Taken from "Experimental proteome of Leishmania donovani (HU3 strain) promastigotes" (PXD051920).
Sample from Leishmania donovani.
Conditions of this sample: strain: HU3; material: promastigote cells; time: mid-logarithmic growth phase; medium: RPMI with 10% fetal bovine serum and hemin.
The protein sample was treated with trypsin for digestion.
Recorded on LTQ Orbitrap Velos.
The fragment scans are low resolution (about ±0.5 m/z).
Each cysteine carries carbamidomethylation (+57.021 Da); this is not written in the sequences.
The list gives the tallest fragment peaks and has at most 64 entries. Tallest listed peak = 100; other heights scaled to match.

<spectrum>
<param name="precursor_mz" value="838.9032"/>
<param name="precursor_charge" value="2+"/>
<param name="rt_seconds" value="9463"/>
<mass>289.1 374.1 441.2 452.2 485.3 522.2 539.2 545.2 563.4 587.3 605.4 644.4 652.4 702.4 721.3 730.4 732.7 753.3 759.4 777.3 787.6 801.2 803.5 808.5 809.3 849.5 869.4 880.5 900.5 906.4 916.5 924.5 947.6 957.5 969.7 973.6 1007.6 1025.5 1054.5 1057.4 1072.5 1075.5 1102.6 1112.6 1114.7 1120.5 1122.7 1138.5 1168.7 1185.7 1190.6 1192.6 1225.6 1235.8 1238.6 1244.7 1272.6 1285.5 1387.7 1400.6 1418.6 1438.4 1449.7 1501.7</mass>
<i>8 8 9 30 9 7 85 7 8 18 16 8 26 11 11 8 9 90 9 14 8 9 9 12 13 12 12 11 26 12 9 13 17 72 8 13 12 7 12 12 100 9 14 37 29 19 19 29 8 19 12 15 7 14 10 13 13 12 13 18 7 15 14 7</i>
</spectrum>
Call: AFADSLDGFTLSYNR - 0.99
Modifications: none; Formula: C75H109N19O25; Matched intensity: 56%; Backbone bonds with an ion: 12 of 14; Precursor neutral mass: 1675.792 Da; Order not fixed by the main ion series: F2-A3, N14-R15
Marked peaks:
- y9, 1072.5
- y6, 753.3
- y4, 539.2
- y8, 957.5
- y3, 452.2
- b11, 1138.5
- y5, 652.4
- y7, 900.5
- y10, 1185.7
- b11-H2O, 1120.5
- b6-H2O, 587.3
- b6, 605.4
- b8, 777.3
- y11, 1272.6
- y12, 1387.7
- b9-H2O, 906.4
- b7-H2O, 702.4
- b8-H2O, 759.4
- y14++, 803.5
- y2, 289.1
- b12, 1225.6
- b10, 1025.5
- y4-NH3, 522.2